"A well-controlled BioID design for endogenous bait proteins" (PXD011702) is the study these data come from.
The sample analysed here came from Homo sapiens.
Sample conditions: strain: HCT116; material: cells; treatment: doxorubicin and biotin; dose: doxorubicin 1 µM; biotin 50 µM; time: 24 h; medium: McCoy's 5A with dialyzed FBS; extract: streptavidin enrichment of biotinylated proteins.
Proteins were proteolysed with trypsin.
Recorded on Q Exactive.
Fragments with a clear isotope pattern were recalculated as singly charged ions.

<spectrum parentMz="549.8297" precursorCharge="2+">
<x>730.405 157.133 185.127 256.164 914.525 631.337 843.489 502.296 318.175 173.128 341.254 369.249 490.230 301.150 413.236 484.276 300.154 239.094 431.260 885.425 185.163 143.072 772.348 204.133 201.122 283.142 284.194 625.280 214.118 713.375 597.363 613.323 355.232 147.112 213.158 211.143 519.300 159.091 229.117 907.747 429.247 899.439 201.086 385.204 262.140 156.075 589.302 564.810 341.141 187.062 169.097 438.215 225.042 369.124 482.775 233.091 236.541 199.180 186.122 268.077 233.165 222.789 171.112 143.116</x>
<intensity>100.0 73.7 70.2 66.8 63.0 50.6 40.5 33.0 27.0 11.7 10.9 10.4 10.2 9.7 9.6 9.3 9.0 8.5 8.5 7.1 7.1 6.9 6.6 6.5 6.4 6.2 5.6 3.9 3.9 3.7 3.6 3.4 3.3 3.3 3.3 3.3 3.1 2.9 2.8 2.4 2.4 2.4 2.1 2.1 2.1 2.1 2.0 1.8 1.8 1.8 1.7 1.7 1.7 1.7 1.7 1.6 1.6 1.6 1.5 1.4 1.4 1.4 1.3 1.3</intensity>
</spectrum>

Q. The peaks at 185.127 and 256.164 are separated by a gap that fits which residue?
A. The peaks are 71.037 apart, matching alanine (A) with residue mass 71.037.

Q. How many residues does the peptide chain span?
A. Residues: 10.

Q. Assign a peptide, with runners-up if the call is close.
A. AIAEVLNQLK
Confidence in the match: probable, 95%

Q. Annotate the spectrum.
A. 147.112 -> y1 | 157.133 -> a2 | 185.127 -> b2 | 185.163 -> int(VL-CO) | 201.086 -> int(AE) | 201.122 -> int(EV-CO) | 213.158 -> int(VL) | 229.117 -> int(EV) | 256.164 -> b3 | 300.154 -> int(AEV) | 385.204 -> b4 | 413.236 -> int(IAEV) | 484.276 -> b5 | 502.296 -> y4 | 597.363 -> b6 | 843.489 -> y7 | 914.525 -> y8